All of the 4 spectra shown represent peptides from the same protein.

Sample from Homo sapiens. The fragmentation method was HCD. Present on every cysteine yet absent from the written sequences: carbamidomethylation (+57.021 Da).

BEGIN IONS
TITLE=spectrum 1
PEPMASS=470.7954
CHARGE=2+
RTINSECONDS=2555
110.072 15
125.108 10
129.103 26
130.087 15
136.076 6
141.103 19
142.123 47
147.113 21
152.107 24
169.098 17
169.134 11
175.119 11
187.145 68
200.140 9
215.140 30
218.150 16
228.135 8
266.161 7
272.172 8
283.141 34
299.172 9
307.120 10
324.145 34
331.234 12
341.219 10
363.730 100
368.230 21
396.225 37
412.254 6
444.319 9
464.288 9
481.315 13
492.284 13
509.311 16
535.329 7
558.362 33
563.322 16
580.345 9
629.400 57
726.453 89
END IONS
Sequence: LTPANLLAK
Certainty: 0.99
Explained peaks: {"147.113": "y1", "218.150": "y2", "331.234": "y3", "444.319": "y4", "558.362": "y5", "629.400": "y6", "726.453": "y7", "363.730": "y7^2+", "215.140": "b2", "129.103": "y1-H2O", "130.087": "y1-NH3", "200.140": "y2-H2O", "187.145": "a2", "141.103": "int. PA-CO", "169.098": "int. PA", "228.135": "int. NL", "283.141": "int. PAN", "299.172": "int. ANL", "341.219": "int. NLL", "396.225": "int. PANL", "412.254": "int. ANLL", "509.311": "int. PANLL", "580.345": "int. PANLLA"}

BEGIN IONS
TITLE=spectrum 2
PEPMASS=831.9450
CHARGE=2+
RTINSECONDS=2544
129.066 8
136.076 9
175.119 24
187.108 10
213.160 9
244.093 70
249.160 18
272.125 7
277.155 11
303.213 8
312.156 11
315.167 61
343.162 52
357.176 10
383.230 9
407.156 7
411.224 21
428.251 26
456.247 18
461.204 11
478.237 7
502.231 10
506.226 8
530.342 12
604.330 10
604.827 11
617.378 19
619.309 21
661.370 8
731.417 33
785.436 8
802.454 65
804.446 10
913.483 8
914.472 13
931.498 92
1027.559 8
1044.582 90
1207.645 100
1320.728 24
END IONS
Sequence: AGDVIYIEANSGAVKR
Certainty: 0.99
Explained peaks: {"175.119": "y1", "303.213": "y2", "530.342": "y5", "617.378": "y6", "731.417": "y7", "802.454": "y8", "931.498": "y9", "1044.582": "y10", "1207.645": "y11", "604.330": "y11^2+", "1320.728": "y12", "129.066": "b2", "244.093": "b3", "343.162": "b4", "456.247": "b5", "619.309": "b6", "913.483": "y9-H2O", "1027.559": "y10-NH3", "315.167": "a4", "428.251": "a5", "213.160": "int. VI", "249.160": "int. IY-CO", "272.125": "int. GDV", "277.155": "int. IY", "136.076": "imm Y", "604.827": "y11^2+ isotope"}

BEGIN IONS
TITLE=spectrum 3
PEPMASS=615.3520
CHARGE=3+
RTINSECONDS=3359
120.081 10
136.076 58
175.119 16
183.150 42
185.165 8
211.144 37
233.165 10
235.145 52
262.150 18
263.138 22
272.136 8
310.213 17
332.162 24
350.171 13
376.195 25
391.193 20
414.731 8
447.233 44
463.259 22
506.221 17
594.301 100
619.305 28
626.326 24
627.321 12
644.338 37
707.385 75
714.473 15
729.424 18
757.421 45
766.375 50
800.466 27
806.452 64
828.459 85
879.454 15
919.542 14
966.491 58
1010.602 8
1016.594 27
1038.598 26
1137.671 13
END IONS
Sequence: RALESSIAPIVIFASNR
Certainty: 0.99
Explained peaks: {"175.119": "y1", "376.195": "y3", "447.233": "y4", "594.301": "y5", "707.385": "y6", "806.452": "y7", "919.542": "y8", "1016.594": "y9", "644.338": "b6", "757.421": "b7", "828.459": "b8", "414.731": "b8^2+", "463.259": "b9^2+", "1038.598": "b10", "1137.671": "b11", "272.136": "y2-NH3", "626.326": "b6-H2O", "729.424": "a7", "800.466": "a8", "1010.602": "a10", "183.150": "int. PI-CO", "211.144": "int. PI", "310.213": "int. PIV", "120.081": "imm F"}

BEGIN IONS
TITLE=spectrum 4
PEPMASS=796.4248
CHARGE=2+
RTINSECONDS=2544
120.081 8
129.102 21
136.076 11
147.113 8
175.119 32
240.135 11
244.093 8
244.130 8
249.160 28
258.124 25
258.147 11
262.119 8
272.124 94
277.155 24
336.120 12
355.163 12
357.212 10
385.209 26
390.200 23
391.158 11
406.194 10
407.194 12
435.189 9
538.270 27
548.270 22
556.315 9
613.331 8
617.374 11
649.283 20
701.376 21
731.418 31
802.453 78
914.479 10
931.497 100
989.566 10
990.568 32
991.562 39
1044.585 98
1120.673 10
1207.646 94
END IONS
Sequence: GDVIYIEANSGAVKR
Certainty: 0.99
Explained peaks: {"175.119": "y1", "617.374": "y6", "731.418": "y7", "802.453": "y8", "931.497": "y9", "1044.585": "y10", "1207.646": "y11", "272.124": "b3", "385.209": "b4", "548.270": "b5", "914.479": "y9-NH3", "244.130": "a3", "357.212": "a4", "249.160": "int. IY-CO", "277.155": "int. IY", "136.076": "imm Y"}

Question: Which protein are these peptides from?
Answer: RuvB-like 1 (RUVBL1, Q9Y265).

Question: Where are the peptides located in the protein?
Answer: AGDVIYIEANSGAVKR (187-202), GDVIYIEANSGAVKR (188-202), RALESSIAPIVIFASNR (317-333), LTPANLLAK (410-418).

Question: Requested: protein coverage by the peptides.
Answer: They cover 42 of 456 residues (9%).